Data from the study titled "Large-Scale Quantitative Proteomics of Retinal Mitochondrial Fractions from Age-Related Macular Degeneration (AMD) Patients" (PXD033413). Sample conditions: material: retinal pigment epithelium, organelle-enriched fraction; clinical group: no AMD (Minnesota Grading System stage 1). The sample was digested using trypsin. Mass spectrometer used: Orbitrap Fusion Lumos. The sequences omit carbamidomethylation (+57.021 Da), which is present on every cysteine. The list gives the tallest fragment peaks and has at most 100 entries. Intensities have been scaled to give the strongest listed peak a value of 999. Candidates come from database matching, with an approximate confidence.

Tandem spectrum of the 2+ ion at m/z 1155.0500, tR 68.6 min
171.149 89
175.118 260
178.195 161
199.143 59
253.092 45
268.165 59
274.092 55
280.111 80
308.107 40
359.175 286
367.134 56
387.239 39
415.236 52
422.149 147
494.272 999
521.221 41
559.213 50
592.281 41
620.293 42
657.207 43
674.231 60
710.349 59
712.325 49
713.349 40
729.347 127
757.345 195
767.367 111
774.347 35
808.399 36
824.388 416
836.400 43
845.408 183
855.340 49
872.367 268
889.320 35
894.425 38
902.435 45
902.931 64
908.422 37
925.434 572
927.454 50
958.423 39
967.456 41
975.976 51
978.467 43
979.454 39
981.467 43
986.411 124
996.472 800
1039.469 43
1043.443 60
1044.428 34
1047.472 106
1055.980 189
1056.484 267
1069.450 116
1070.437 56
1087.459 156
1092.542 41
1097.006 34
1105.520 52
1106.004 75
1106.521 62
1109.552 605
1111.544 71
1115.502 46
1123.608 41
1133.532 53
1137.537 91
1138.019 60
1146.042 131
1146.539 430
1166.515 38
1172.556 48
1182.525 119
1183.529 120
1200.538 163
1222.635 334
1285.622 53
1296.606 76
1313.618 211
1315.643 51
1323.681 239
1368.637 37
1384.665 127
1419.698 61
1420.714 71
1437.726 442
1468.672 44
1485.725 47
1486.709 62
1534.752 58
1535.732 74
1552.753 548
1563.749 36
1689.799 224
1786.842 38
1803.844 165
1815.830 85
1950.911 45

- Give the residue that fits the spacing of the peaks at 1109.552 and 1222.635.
  The difference is 113.083, which corresponds to leucine or isoleucine (L/I), residue mass 113.084.

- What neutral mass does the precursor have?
  The value is 2308.085 Da, the product of (m/z − 1.00728) and 2.

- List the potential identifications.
  VVCFNHDNTLLATGGTDGYVR [99%]

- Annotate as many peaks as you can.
  a2 (171.149) | y1 (175.118) | b2 (199.143) | internal HD (253.092) | internal CF-CO (280.111) | internal CF (308.107) | b3 (359.175) | internal NHD (367.134) | internal CFN (422.149) | y4 (494.272) | y5-NH3 (592.281) | b5 (620.293) | y6 (710.349) | a6 (729.347) | b6 (757.345) | y7 (767.367) | y8 (824.388) | y16-H2O²⁺ (836.400) | y16²⁺ (845.408) | b7-NH3 (855.340) | b7 (872.367) | y17²⁺ (902.435) | y17²⁺+i (902.931) | b17²⁺ (908.422) | y9 (925.434) | a8 (958.423) | y18-NH3²⁺ (967.456) | y18²⁺ (975.976) | y10-H2O (978.467) | y10-NH3 (979.454) | b8 (986.411) | y10 (996.472) | y19-NH3²⁺ (1047.472) | y19²⁺ (1055.980) | y19²⁺+i (1056.484) | b9-H2O (1069.450) | b9-NH3 (1070.437) | b9 (1087.459) | y11-NH3 (1092.542) | y20-NH3²⁺ (1097.006) | y20²⁺ (1105.520) | y11 (1109.552) | prec-H2O²⁺ (1146.042) | prec-NH3²⁺ (1146.539) | b10-H2O (1182.525) | b10-NH3 (1183.529) | b10 (1200.538) | y12 (1222.635) | b11-NH3 (1296.606) | b11 (1313.618) | y13 (1323.681) | b12 (1384.665) | y14-H2O (1419.698) | y14-NH3 (1420.714) | y14 (1437.726) | b13-NH3 (1468.672) | b13 (1485.725) | y15-H2O (1534.752) | y15-NH3 (1535.732) | y15 (1552.753) | y16 (1689.799) | y17-NH3 (1786.842) | y17 (1803.844) | b17 (1815.830) | y18 (1950.911)

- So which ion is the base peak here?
  The m/z 494.272 peak is y4, meaning the last 4 residues (GYVR), charge 1+.

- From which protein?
  Guanine nucleotide-exchange factor SEC12 (PREB, Q9HCU5), residues 159 to 179.